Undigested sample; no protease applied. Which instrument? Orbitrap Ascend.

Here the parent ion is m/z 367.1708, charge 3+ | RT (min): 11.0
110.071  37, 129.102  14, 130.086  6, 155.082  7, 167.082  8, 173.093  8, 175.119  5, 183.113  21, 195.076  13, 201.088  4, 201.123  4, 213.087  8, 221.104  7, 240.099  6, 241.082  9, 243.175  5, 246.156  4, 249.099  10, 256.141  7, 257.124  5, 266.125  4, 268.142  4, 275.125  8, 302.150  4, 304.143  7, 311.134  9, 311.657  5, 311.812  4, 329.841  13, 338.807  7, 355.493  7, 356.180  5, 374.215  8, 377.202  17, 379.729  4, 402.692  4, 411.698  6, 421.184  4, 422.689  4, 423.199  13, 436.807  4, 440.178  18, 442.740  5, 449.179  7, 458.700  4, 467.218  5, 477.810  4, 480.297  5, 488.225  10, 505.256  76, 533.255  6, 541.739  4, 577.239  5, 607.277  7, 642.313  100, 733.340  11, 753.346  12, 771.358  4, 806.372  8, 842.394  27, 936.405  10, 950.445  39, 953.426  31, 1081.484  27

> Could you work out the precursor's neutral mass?
First m/z − 1.00728, then × 3: 1098.491 Da.

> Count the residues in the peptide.
9 residues.

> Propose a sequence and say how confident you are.
QEAEHQRAM [secure]

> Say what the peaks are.
110.071 immonium H, 173.093 internal EA-CO, 201.088 internal EA, 240.099 b2-H2O, 241.082 b2-NH3, 266.125 internal HQ, 311.134 b3-H2O, 440.178 b4-H2O, 488.225 y4-NH3, 505.256 y4, 577.239 b5-H2O, 642.313 y5, 753.346 y6-H2O, 771.358 y6, 842.394 y7, 950.445 b8, 953.426 y8-H2O

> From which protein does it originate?
Ras GTPase-activating-like protein IQGAP1 (IQGAP1, P46940), residues 1416 to 1424.